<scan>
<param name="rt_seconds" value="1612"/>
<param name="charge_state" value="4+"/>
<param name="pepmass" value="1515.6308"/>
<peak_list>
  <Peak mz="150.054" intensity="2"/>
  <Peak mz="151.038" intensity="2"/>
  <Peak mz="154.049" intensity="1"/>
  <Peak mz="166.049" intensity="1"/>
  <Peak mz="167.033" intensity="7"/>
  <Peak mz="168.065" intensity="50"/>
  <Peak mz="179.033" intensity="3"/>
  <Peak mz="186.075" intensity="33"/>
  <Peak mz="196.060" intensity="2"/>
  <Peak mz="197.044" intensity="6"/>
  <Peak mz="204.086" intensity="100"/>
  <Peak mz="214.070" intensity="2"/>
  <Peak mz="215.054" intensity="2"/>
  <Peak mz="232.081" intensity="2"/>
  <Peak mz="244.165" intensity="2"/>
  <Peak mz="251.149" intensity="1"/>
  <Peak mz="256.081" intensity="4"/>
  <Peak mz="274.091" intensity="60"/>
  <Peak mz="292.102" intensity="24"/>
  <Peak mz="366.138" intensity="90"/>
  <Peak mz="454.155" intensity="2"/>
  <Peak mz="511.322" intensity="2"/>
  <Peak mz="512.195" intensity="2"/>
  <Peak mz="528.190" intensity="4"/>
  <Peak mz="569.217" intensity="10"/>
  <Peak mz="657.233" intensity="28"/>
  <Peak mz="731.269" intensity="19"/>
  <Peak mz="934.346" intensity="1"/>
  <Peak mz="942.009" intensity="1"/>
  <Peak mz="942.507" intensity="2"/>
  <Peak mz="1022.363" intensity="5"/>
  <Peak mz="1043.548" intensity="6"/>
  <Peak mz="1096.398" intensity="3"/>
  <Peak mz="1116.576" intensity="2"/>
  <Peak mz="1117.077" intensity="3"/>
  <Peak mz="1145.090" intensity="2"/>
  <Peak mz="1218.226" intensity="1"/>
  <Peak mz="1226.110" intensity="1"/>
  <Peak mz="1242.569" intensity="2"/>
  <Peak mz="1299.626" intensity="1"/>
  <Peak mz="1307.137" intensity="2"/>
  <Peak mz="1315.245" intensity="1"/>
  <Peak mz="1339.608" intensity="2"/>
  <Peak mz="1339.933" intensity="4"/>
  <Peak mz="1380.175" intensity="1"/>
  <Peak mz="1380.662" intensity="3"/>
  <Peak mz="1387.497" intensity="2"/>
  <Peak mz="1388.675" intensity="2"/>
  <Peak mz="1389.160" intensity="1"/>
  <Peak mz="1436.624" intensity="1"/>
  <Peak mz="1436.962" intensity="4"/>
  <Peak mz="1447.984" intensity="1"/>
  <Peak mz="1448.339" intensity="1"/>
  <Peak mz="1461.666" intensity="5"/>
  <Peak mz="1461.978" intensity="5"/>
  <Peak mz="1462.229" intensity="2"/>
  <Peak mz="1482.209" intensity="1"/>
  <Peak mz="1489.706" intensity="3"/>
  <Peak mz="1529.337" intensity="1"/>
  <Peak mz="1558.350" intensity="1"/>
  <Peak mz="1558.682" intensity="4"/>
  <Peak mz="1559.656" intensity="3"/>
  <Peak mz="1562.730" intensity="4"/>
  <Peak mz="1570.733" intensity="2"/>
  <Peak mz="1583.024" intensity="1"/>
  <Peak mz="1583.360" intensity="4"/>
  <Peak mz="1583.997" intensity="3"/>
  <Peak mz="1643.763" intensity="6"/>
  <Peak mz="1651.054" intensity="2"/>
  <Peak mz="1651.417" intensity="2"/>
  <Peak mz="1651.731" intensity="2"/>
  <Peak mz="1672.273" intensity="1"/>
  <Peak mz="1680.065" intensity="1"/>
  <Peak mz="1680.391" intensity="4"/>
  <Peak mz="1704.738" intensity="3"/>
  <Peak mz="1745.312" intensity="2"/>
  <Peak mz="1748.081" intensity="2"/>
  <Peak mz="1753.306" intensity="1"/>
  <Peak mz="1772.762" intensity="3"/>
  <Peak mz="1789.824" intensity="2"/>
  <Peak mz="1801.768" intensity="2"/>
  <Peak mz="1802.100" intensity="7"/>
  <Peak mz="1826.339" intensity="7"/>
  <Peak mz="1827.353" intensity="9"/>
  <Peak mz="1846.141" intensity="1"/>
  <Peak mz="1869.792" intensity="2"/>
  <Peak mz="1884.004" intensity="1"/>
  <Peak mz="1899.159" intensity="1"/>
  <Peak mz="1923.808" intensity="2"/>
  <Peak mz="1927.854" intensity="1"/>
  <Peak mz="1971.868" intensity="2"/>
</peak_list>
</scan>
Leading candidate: unidentified

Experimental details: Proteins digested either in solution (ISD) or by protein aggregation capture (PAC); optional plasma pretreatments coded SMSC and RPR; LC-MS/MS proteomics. Proteins were subjected to digestion with trypsin. Fragmented using HCD.